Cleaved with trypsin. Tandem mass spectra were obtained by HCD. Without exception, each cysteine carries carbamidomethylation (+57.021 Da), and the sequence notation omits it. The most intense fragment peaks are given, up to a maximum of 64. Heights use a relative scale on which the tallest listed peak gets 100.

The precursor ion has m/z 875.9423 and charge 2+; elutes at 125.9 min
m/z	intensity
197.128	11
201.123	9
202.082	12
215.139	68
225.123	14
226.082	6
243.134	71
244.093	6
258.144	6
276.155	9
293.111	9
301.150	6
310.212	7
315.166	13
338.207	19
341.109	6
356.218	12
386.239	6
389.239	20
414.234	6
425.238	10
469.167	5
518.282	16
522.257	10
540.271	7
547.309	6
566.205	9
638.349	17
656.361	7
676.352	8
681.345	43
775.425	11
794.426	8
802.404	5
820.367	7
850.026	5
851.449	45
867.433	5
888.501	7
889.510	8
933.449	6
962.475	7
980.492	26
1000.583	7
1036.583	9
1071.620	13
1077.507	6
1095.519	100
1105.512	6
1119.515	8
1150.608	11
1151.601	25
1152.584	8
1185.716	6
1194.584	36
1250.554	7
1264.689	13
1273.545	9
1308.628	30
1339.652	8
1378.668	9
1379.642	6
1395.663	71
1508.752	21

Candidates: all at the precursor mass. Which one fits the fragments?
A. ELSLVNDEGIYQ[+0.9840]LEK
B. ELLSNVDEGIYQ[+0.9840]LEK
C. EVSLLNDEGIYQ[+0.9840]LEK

B

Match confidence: confident
What each peak is: y_2 (276.155); y_3 (389.239); y_4 (518.282); y_5 (681.345); y_6 (794.426); y_7 (851.449); y_8 (980.492); y_9 (1095.519); y_10 (1194.584); y_11 (1308.628); y_12 (1395.663); y_13 (1508.752); b_2 (243.134); b_3 (356.218); b_6 (656.361); y_2-H2O (258.144); y_8-H2O (962.475); y_9-H2O (1077.507); b_2-H2O (225.123); b_3-H2O (338.207); b_4-H2O (425.238); b_5-NH3 (540.271); b_6-H2O (638.349); a_2 (215.139); prec-NH3^2 (867.433); LS internal (201.123); SN internal (202.082); YQ[+0.9840] internal (293.111); SNV internal (301.150); LSN internal (315.166); LSNV internal (414.234)